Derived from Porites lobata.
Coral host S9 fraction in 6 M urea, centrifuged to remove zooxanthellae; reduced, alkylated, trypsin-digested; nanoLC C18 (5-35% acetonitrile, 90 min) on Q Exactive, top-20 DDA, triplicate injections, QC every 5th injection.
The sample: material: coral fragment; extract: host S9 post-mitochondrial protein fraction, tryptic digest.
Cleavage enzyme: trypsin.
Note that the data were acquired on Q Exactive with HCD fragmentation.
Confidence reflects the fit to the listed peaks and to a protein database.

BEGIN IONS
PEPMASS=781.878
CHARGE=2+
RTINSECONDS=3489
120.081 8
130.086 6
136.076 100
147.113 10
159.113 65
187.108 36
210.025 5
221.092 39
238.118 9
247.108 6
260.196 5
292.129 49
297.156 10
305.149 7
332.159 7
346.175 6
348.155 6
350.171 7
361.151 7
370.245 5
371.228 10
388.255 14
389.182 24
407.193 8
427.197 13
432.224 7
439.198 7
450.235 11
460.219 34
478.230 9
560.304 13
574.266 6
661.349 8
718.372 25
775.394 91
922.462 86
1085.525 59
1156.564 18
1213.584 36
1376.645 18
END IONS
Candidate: SVYGAYFGGTGDQLK 99%
Mods: none | Calculated mass: 1561.7413 Da | Intensity explained: 91% | Backbone bonds with an ion: 12 of 14
Peaks accounted for: imm(Y) = 136.08, y8 = 775.39, y9 = 922.46, a2 = 159.11, y10 = 1085.53, internal-YGA = 292.13, internal-YG = 221.09, b2 = 187.11, y12 = 1213.58, b5-H2O = 460.22, y7 = 718.37, b4-H2O = 389.18, y11 = 1156.56, y13 = 1376.65, y3 = 388.26, y5 = 560.30, a5 = 450.24, y1 = 147.11, y3-NH3 = 371.23, b5 = 478.23, y6 = 661.35, imm(F) = 120.08, b4 = 407.19, internal-GAYF = 439.20, b3 = 350.17, b3-H2O = 332.16, y1-NH3 = 130.09, y2 = 260.20, y3-H2O = 370.25